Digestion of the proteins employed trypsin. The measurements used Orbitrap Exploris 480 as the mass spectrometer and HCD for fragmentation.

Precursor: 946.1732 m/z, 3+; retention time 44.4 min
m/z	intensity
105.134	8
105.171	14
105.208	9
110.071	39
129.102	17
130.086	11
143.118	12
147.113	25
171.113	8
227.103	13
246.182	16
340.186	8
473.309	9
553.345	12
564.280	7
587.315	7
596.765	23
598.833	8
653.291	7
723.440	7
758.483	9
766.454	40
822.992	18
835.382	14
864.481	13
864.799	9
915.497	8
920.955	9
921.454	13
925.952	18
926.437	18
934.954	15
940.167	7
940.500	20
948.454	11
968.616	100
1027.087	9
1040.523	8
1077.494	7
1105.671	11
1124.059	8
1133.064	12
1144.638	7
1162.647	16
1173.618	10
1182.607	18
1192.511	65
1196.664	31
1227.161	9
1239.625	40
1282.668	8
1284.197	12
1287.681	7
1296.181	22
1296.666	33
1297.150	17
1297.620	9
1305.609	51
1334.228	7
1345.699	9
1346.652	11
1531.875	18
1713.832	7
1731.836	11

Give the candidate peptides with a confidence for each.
{"MDRFGEVIEDIPELSHPISVVNLVK": "99%"}

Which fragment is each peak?
imm. H (110.071); y1-H2O+ (129.102); y1-NH3+ (130.086); y1+ (147.113); int PE (227.103); y2+ (246.182); int IPE (340.186); y4+ (473.309); y10++ (553.345); int PELSH (564.280); b10++ (596.765); y7+ (758.483); y14++ (766.454); y15++ (822.992); b7+ (835.382); b16-H2O++ (925.952); b16-NH3++ (926.437); b16++ (934.954); parent-H2O+++ (940.167); parent-NH3+++ (940.500); b8+ (948.454); y9+ (968.616); b9+ (1077.494); y10+ (1105.671); b20-H2O++ (1124.059); b20++ (1133.064); b21++ (1182.607); b10+ (1192.511); b22++ (1239.625); b23++ (1296.181); b11+ (1305.609); b24++ (1345.699); y14+ (1531.875); b15-H2O+ (1713.832); b15+ (1731.836)

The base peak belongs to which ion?
The ion observed at m/z 968.616 is y9+. It represents the last 9 residues (PISVVNLVK), charge 1+.

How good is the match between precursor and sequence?
The calculated m/z is 946.1686, so the error is +4.8 ppm.

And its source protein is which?
Patched family protein (Celly_1834, F0RC23, Cellulophaga lytica), residues 487 to 511.

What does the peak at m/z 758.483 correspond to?
For m/z 758.483, the assignment is y7+: the last 7 residues (SVVNLVK), charge 1+.